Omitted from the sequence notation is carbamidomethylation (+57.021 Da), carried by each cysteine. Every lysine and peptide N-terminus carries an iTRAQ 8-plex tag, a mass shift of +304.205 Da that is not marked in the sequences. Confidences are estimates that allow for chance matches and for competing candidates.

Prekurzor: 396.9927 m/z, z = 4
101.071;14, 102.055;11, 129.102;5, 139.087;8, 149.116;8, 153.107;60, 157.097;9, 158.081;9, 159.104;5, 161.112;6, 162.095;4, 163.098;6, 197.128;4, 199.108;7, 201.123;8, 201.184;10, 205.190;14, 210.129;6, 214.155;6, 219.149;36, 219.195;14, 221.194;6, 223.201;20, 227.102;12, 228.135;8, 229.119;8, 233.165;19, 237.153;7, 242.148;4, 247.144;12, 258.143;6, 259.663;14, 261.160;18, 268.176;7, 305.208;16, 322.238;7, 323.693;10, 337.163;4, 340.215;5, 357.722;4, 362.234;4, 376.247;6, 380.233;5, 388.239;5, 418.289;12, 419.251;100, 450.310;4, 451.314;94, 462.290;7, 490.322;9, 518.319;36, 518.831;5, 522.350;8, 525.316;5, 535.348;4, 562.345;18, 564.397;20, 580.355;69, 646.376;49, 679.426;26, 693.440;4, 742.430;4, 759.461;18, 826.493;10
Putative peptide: NVQIFVEK
Assignment confidence: 99%
Formula: C59[13C]14H121N17[15N]2O19; Calculated monoisotopic mass: 1583.9497 Da; Precursor mass error: -5.0 ppm; Explained intensity: 57%; Bonds covered: 7 of 7; From protein: Photosystem I P700 chlorophyll a apoprotein A1 (psaA, A0T0L9); Taxon: Phaeodactylum tricornutum; Measured neutral mass: 1583.942 Da
Fragment matches:
101.07	Q immonium
102.06	E immonium
214.16	internal QI-CO
219.15	internal FV-CO
242.15	internal QI
247.14	internal FV
305.21	whole tag
340.22	y3(2+)
419.25	b1
451.31	y1
490.32	a2
518.32	b2
525.32	y6-H2O(2+)
562.35	y2-H2O
580.36	y2
646.38	b3
679.43	y3
742.43	b4-NH3
759.46	b4
826.49	y4

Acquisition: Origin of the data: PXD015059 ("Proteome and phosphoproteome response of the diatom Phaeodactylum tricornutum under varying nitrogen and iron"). The sample is from Phaeodactylum tricornutum. The sample: material: cells. Protease: trypsin. The instrument in this experiment was LTQ Orbitrap Velos.